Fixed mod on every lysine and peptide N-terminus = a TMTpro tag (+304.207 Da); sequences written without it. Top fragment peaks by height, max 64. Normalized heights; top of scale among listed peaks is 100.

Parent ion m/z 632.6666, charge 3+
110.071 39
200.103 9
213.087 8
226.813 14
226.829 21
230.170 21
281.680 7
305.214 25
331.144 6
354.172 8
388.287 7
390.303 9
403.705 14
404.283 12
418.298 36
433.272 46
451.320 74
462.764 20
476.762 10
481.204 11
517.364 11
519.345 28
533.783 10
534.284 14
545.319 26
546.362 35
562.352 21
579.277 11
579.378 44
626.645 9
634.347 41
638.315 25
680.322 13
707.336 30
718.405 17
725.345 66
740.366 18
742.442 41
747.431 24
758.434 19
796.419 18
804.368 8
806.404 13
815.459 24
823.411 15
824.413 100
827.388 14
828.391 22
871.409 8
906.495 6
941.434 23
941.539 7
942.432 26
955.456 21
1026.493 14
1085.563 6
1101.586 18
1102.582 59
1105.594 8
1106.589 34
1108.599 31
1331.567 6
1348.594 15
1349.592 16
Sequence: SMDSVMAQYQK (0.99)
Calculated mass: 1894.9778 Da
Precursor error: +0.1 ppm
Cleavages seen: 8 of 10
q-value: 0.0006
Neutral mass: 1894.978 Da
Residues the ladder does not order: S1-D3
Fragment ions:
* 824.41 = b5
* 451.32 = y1
* 725.35 = b4
* 579.38 = y2
* 742.44 = y3
* 707.34 = b4-H2O
* 638.32 = b3
* 305.21 = intact tag
* 955.46 = b6
* 562.35 = y2-NH3
* 462.76 = y5-NH3^2
* 796.42 = a5
* 1026.49 = b7
* 806.40 = b5-H2O
* 941.54 = y5
* 281.68 = y2-NH3^2
* 331.14 = int(MAQ)

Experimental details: The protease used was trypsin. The peptides were measured on Orbitrap Fusion Lumos.